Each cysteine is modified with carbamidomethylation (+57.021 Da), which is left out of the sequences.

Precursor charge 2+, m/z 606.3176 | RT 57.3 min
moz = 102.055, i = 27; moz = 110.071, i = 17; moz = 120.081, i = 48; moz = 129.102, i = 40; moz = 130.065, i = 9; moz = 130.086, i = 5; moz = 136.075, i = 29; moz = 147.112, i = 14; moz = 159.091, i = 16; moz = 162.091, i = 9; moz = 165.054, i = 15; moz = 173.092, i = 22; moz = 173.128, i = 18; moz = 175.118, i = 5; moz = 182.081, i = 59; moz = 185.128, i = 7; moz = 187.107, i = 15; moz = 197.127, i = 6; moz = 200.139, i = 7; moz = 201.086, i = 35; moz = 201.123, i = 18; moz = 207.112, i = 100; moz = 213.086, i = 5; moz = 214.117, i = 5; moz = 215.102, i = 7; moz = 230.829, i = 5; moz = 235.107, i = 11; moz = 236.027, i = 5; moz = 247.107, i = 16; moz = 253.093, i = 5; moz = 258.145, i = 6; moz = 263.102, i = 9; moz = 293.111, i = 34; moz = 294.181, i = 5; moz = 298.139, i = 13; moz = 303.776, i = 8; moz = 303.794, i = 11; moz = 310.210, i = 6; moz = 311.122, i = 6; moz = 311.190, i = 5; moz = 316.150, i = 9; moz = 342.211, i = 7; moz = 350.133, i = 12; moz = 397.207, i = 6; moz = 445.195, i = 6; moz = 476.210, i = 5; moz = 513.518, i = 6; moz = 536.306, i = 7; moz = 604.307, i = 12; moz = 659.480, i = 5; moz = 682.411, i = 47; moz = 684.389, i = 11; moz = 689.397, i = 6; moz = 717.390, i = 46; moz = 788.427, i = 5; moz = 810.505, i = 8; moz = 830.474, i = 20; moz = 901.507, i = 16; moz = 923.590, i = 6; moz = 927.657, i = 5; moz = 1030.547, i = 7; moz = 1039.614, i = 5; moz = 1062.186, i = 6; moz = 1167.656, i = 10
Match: KNVDFLIAEY
Certainty: confident
PTMs: none
Calculated mass: 1210.6234 Da
Share of listed intensity explained: 34%
Protein: Betaine--homocysteine S-methyltransferase 1-like (LOC116294619, A0A6P8HSE7)
Peptide ends: one end was not made by the enzyme
Stretches of unproven order: K1-V3, D4-F5
Ion assignments: {"imm E": 102.055, "imm F": 120.081, "imm Y": 136.075, "y1": 182.081, "y2-18": 293.111, "y2": 311.122, "b3": 342.211, "int(NVDF)": 476.210, "b5": 604.307, "a6": 689.397, "b6": 717.390, "b7": 830.474, "b8": 901.507, "b9": 1030.547}

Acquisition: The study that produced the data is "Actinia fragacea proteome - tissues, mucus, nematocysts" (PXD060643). The sample derives from Actinia fragacea. Sample conditions: extract: SDT buffer protein extract, trypsin digest. The sample was digested using trypsin. Spectra from Q Exactive HF, fragmentation method HCD.